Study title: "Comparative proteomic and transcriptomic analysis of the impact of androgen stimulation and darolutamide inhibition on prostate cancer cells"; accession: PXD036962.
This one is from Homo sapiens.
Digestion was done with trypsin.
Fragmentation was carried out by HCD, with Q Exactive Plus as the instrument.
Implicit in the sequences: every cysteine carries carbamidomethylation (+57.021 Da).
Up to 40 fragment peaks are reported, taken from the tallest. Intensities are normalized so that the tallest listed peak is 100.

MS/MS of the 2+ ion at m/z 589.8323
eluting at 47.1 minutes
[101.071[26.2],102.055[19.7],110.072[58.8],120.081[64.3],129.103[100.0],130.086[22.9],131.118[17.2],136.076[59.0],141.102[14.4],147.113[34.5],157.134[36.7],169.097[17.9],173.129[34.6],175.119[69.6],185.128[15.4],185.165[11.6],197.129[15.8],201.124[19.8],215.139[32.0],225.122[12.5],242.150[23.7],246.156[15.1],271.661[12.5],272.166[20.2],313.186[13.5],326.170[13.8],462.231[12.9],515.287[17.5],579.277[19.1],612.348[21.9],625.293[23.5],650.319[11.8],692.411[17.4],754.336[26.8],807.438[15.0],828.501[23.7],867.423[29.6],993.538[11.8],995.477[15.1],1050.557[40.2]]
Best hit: KGSVDQYLLR
Reliability: 99%
Molecular formula: C52H87N15O16
Mass error: +3.8 ppm
Share of listed intensity explained: 24%
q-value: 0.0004
Source protein: E3 ubiquitin-protein ligase RNF169 (RNF169, Q8NCN4)
Location: 691-700
Organism: Homo sapiens
Order not fixed by the main ion series: S3-V4, Q6-L9
Fragment annotation:
175.119,y_1
692.411,y_5
807.438,y_6
993.538,y_8
1050.557,y_9
169.097,b_2-NH3
101.071,imm(Q)
136.076,imm(Y)